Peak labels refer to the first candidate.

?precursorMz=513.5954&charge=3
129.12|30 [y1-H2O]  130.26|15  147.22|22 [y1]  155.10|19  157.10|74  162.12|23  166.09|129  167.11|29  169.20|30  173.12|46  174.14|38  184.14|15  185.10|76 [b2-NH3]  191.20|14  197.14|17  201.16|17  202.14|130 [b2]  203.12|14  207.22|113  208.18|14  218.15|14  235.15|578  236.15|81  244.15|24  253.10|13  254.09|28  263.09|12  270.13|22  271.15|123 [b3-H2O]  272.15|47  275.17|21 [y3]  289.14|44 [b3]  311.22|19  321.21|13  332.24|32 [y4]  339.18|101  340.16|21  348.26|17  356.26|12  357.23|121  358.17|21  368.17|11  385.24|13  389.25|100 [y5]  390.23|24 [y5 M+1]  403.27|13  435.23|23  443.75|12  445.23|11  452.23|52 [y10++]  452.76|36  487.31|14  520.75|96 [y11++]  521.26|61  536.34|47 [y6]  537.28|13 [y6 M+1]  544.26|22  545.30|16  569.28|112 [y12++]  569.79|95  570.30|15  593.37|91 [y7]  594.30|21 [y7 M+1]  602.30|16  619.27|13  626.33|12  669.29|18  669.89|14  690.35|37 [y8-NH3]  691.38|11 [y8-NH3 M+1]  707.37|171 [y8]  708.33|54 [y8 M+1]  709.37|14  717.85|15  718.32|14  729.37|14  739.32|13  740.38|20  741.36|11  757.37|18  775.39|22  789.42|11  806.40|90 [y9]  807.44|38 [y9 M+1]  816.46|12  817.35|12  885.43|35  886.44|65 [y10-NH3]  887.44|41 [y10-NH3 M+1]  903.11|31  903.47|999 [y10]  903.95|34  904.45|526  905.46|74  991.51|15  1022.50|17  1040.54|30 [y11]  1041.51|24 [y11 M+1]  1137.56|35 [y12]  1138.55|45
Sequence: SNSIPHPVNGFGGGAK, probability 99%
Mods: none
Chemical formula: C67H103N21O21
Calculated mass: 1537.7637 Da
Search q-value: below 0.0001
Source protein: Small ribosomal subunit protein uS5 (rpsE, Q110C3)
Protein's organism: Trichodesmium erythraeum
Measured neutral mass: 1537.764 Da
Order taken from the database: S1-N2, G14-A15

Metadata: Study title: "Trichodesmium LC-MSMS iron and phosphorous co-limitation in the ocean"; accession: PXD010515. The sample analysed here came from Trichodesmium erythraeum IMS101. Experimental condition: strain: IMS101. The digestion used trypsin. Instrument for these spectra: Orbitrap Fusion. Fragments were measured at unit resolution, so match them within 0.5 m/z.